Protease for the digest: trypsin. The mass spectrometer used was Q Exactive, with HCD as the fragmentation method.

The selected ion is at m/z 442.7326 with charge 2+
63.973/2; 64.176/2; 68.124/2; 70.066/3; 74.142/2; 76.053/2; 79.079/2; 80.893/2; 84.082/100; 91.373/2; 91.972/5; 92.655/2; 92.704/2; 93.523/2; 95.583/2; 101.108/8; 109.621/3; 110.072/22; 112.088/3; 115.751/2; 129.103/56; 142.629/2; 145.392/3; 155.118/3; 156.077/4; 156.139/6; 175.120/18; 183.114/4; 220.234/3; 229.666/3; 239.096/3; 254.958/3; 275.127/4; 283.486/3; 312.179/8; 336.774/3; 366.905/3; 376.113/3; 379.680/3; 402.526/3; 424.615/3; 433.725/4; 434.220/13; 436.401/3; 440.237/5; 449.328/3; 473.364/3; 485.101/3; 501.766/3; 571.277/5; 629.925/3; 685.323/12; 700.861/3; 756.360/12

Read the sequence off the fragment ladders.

Precursor m/z 442.7326 at 2+ works out to 883.451 Da neutral mass.

y series (read from the C-terminus; start 19.018, water plus a proton):
y1 175.120: +156.102 = R
y2 312.179: +137.059 = H
y3 440.237: +128.058 = Q
y4 571.277: +131.040 = M
y5 685.323: +114.046 = N
y6 756.360: +71.037 = A
Step from the final y ion to the whole peptide (MH+): 128.10 = K

Peptide matched to the spectrum: KANMQHR, computed mass 883.445 Da.

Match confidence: high, 99%
Assigned peaks: 175.12 y1; 312.18 y2; 440.24 y3; 571.28 y4; 685.32 y5; 756.36 y6; 183.11 b2-NH3; 101.11 a1; 433.73 prec-H2O 2+; 434.22 prec-NH3 2+; 84.08 imm(K-NH3); 110.07 imm(H); 112.09 imm(R-NH3)